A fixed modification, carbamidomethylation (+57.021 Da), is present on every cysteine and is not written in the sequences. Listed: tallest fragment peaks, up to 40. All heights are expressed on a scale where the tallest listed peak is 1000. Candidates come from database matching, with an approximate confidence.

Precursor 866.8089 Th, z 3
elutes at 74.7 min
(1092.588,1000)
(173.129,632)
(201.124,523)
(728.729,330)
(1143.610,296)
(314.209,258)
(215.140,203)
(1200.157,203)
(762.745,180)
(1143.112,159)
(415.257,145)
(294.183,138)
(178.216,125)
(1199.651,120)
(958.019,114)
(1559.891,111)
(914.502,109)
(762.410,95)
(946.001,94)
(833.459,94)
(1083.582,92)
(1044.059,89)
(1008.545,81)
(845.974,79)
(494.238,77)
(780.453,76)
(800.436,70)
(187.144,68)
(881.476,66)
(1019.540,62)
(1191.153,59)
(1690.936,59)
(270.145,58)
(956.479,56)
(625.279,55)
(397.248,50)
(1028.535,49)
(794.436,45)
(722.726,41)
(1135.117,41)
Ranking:
1) TVLTPATSHMGSVTIRIPANKEFK	90%
Molecular formula: C115H192N32O34S
Monoisotopic mass: 2597.3999 Da
Precursor mass error: +1.9 ppm
Intensity explained: 83%
Bonds covered: 11 of 23
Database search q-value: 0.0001
Observed mass: 2597.405 Da
Order not fixed by the main ion series: T1-V2, G11-I17, P18-E22, F23-K24
Interpreted peaks:
* 294.183 = y2+ +FK
* 833.459 = y7+
* 1559.891 = y14+
* 780.453 = y14++
* 1690.936 = y15+ +M
* 845.974 = y15++
* 914.502 = y16++ +H
* 958.019 = y17++ +S
* 1008.545 = y18++ +T
* 1044.059 = y19++ +A
* 1092.588 = y20++ +P
* 1143.112 = y21++ +T
* 762.410 = y21+++
* 1199.651 = y22++ +L
* 201.124 = b2+ +TV
* 314.209 = b3+ +L
* 415.257 = b4+ +T
* 1083.582 = y20-H2O++
* 397.248 = b4-H2O+
* 173.129 = a2+
* 187.144 = internal LT-CO
* 215.140 = internal LT
* 270.145 = internal TPA
* 494.238 = internal PATSH
* 625.279 = internal PATSHM
* 762.745 = y21+++ isotope
* 1143.610 = y21++ isotope
* 1200.157 = y22++ isotope

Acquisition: Sampled organism(s): Macaca mulatta. The sample was digested using trypsin. Instrument used: Orbitrap Fusion Lumos. Fragmentation used: HCD.